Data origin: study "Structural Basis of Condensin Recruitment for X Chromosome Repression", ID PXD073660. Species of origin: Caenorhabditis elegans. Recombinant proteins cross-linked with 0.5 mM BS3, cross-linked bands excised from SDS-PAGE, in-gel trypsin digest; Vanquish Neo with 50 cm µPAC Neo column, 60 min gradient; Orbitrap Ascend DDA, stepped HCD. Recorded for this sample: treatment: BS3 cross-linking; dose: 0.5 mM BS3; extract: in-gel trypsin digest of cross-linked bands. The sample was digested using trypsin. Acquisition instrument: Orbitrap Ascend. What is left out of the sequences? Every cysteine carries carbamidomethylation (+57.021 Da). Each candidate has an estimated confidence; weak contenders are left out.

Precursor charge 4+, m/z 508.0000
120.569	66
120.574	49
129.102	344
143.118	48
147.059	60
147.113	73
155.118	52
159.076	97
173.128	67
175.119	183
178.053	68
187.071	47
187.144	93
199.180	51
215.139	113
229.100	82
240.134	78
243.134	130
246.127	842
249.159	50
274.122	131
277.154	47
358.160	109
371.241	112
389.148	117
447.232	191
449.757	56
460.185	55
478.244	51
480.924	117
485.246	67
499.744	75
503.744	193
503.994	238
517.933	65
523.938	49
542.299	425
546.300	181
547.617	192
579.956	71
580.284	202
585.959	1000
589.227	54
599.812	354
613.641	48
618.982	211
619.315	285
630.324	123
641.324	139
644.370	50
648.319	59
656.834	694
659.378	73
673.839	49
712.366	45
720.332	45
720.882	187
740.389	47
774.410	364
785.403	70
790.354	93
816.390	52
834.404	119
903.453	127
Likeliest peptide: (carb)-MVDAEKNDANIREEPVR
Estimated probability: 75%
Lower-ranked matches: none in contention
Precursor neutral mass: 2027.971 Da
Peak annotations:
175.119 y1+
371.241 y3+
449.757 y7++
542.299 y9++
599.812 y10++
656.834 y11++
720.882 y12++
480.924 y12+++
785.403 y13++
523.938 y13+++
547.617 y14+++
585.959 y15+++
618.982 y16+++
274.122 b2+
389.148 b3+
460.185 b4+
589.227 b5+
648.319 y11-NH3++
712.366 y12-NH3++
147.059 a1+
246.127 a2+
503.744 precursor-NH3++++
159.076 int(DA-CO)
187.071 int(DA)
503.994 precursor-NH3++++ isotope
619.315 y16+++ isotope